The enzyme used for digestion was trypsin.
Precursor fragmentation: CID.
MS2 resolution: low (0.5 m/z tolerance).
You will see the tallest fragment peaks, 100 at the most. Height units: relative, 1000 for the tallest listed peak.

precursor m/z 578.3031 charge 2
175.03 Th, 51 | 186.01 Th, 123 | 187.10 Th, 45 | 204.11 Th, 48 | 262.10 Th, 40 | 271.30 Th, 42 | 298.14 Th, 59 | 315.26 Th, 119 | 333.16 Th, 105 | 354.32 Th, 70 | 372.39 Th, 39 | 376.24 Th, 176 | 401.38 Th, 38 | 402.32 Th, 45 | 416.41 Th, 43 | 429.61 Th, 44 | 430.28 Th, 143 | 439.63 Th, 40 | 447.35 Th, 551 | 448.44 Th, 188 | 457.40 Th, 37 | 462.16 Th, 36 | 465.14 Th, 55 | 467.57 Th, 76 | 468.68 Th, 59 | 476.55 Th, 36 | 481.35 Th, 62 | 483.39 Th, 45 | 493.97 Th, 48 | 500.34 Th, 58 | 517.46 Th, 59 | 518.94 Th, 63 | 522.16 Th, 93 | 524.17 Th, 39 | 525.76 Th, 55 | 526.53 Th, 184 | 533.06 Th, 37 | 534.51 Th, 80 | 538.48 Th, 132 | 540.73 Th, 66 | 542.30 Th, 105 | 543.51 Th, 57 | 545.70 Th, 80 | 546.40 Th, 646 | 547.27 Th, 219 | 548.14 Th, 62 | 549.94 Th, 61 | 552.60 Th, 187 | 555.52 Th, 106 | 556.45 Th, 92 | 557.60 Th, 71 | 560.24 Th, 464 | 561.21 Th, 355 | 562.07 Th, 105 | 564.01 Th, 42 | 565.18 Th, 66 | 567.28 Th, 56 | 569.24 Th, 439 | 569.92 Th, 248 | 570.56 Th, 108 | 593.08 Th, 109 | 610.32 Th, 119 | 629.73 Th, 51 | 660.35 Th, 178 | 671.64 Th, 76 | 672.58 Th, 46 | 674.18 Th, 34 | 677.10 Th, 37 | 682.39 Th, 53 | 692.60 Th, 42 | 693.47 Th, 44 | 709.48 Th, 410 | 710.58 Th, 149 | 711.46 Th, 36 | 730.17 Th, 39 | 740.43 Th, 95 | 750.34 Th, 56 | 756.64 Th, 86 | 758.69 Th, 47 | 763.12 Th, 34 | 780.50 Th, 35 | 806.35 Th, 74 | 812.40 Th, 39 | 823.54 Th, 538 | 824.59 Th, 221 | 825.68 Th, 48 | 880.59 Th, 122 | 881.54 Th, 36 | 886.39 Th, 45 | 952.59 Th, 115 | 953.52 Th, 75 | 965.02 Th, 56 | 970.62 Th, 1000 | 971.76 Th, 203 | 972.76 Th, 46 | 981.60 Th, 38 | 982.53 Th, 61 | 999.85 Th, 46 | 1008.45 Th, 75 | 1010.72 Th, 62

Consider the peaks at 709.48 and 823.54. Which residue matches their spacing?
A difference of 114.06 is observed; it matches asparagine (N), residue mass 114.04.

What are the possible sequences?
GKFNYVANSR [secure]

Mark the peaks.
* 315.26 = b3-H2O
* 333.16 = b3
* 376.24 = y3
* 430.28 = b4-NH3 or y4-NH3
* 447.35 = y4 or b4
* 546.40 = y5
* 547.27 = y5 M+1
* 569.24 = parent-H2O++
* 610.32 = b5
* 709.48 = y6
* 710.58 = y6 M+1
* 780.50 = b7
* 823.54 = y7
* 824.59 = y7 M+1
* 952.59 = y8-H2O
* 970.62 = y8
* 971.76 = y8 M+1
* 981.60 = b9

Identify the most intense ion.
The peak at m/z 970.62 is y8: the last 8 residues (FNYVANSR), charge 1+.